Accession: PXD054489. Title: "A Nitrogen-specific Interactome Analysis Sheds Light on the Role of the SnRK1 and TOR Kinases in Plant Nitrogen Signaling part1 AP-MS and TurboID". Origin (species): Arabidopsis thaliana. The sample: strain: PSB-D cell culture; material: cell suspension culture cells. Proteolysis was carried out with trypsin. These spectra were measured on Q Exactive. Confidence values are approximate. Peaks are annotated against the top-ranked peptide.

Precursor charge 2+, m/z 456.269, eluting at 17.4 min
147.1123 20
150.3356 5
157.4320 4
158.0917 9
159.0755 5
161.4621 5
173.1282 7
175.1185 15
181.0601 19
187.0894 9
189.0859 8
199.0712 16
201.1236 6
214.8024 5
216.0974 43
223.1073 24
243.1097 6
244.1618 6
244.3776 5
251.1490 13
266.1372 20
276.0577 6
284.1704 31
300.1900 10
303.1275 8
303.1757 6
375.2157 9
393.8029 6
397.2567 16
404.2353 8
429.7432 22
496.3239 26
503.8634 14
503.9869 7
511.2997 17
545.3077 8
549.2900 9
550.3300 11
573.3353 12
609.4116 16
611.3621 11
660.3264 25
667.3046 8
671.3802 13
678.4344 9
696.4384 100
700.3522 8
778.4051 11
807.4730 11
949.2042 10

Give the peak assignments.
y1+ (147.1123), y2+ (284.1704), y3+ (397.2567), y4+ (496.3239), y5+ (609.4116), y6+ (696.4384), b2+ (216.0974), b3+ (303.1275), y6-H2O+ (678.4344), y7-NH3+ (807.4730), y7-NH3++ (404.2353), b2-NH3+ (199.0712), int. SI-CO (173.1282), int. SI (201.1236), int. LH (251.1490), int. SIV (300.1900)

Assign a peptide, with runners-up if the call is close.
#1 SQSIVLHK (confidence 0.99)

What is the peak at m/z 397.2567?
m/z 397.2567 is labelled y3+, which refers to the last 3 residues (LHK), charge 1+.

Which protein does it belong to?
Phox domain-containing protein (SNX4, F4IJE1), residues 498 to 505; the same sequence is also encoded elsewhere (other genes: 2).